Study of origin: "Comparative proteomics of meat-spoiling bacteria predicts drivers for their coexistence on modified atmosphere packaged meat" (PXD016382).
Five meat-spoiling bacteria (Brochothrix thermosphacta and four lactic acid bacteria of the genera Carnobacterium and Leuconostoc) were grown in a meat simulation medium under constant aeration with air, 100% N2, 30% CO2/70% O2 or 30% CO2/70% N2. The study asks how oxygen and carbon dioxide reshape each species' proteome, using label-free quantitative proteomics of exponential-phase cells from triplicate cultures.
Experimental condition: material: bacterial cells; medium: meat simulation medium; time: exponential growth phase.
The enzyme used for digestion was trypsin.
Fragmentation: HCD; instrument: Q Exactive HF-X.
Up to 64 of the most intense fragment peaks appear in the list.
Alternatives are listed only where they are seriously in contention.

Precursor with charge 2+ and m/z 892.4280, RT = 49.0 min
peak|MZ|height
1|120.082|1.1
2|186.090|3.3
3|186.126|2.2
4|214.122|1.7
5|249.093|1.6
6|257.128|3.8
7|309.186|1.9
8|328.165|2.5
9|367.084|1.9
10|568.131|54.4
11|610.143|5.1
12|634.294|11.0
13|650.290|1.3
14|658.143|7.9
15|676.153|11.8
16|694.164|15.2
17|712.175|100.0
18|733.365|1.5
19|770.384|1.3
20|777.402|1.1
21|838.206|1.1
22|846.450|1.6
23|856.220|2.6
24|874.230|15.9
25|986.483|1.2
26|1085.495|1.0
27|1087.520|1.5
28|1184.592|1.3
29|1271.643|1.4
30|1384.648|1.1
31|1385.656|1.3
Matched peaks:
770.38 y(6)
1085.50 y(9) +DAE
1384.65 y(12) +GEL
186.09 b(2) +NA
257.13 b(3) +A
328.17 b(4) +A
120.08 immonium F
1385.66 y(12) iso1
First choice: NAAAAGELDAEDLTFM(+15.99)K via the M+1 peak, good
Molecular formula: C75H119N19O29S | Monoisotopic mass: 1781.8142 Da | Precursor neutral mass: 1782.841 Da (M+1 peak) | Order not shown by the fragments: N1-A2, G6-L8, D9-E11, D12-K17